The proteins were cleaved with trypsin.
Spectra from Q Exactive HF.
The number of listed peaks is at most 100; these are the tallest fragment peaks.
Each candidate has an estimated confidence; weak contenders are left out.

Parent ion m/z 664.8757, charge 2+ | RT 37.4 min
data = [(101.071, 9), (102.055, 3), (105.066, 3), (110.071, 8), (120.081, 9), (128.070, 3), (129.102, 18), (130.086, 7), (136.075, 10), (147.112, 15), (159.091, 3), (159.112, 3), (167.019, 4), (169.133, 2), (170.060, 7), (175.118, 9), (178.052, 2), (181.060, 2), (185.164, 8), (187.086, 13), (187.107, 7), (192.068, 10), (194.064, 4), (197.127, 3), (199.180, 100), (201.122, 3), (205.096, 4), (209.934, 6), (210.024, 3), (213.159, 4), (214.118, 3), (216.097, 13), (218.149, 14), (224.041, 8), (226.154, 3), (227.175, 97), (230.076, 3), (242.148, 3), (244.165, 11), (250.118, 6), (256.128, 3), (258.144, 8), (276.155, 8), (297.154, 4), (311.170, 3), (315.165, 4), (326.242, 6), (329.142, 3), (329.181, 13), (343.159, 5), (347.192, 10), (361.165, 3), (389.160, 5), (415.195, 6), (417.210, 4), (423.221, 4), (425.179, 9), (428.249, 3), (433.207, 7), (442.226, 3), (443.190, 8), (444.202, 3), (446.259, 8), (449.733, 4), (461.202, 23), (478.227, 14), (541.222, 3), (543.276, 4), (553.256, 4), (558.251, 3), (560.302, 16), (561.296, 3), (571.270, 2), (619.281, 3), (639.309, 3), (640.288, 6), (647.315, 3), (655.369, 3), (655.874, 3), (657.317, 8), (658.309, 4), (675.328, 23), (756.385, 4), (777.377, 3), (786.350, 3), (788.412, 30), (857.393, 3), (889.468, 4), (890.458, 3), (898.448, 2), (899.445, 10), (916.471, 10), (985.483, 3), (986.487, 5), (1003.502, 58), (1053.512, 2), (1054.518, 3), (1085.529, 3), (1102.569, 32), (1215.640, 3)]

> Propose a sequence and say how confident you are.
LLVSQLDNVEAK (0.99)

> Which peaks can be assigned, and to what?
199.180  a2
227.175  b2
1003.502  y9
1102.569  y10
788.412  y7
675.328  y6
129.102  y1-H2O
560.302  y5
147.112  y1
218.149  y2
329.181  y3-H2O
216.097  internal SQ
916.471  y8
347.192  y3
899.445  y8-NH3
101.071  Q immonium
446.259  y4
657.317  y6-H2O
185.164  internal LV-CO
187.107  internal VS
130.086  y1-NH3
326.242  b3
343.159  internal LDN
213.159  internal LV
449.733  y8-H2O^2
543.276  y5-NH3
315.165  internal VSQ
297.154  internal VSQ-H2O
159.112  internal VS-CO
201.122  y2-NH3
329.142  internal DNV
242.148  internal QL
230.076  internal DN
442.226  internal LDNV
102.055  E immonium
985.483  y9-H2O
428.249  y4-H2O
214.118  internal NV

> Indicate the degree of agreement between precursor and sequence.
The calculated m/z equals 664.8746; accordingly, the error equals +1.6 ppm.

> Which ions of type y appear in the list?
y1, y2, y3, y4, y5, y6, y7, y8, y9 and y10.

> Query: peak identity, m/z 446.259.
Peak at m/z 446.259, assigned y4: the last 4 residues (VEAK), charge 1+.